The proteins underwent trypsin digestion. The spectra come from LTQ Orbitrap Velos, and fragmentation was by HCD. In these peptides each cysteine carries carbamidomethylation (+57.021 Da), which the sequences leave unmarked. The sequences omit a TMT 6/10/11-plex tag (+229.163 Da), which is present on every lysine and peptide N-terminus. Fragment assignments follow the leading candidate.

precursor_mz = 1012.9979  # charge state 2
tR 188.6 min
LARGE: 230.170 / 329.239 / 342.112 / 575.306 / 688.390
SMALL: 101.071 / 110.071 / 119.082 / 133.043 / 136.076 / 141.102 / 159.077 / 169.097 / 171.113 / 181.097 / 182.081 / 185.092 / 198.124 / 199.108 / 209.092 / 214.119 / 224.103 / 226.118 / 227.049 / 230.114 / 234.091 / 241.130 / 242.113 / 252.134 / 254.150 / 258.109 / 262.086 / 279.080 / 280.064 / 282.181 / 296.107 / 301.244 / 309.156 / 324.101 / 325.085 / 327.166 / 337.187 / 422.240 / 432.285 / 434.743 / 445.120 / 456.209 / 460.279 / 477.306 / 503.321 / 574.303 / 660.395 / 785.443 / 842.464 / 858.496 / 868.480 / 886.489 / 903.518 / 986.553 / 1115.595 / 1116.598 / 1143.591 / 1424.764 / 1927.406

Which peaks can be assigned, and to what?
182.081 y1 +Y, 342.112 y2 +C, 329.239 b1 +V, 460.279 b2 +M, 575.306 b3 +D, 688.390 b4 +L, 785.443 b5 +P, 886.489 b6 +T, 1143.591 b8 +QE, 1424.764 b11 +PAL, 324.101 y2-H2O, 868.480 b6-H2O, 301.244 a1, 432.285 a2, 660.395 a4, 858.496 a6, 1115.595 a8, 141.102 internal PA-CO, 159.077 internal GT, 169.097 internal PA, 171.113 internal LG, 181.097 internal PT-H2O, 199.108 internal PT, 230.114 internal TQ, 234.091 internal TC-CO, 258.109 internal QE, 262.086 internal TC, 282.181 internal PAL, 309.156 internal PTQ-H2O, 327.166 internal PTQ, 456.209 internal PTQE, 101.071 Imm-Q, 133.043 Imm-C(cam), 136.076 Imm-Y, 230.170 whole tag, 1116.598 a8 isotope

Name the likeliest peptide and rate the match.
VMDLPTQEPALGTTCY
Confidence: firm
Lower-ranked matches: nothing close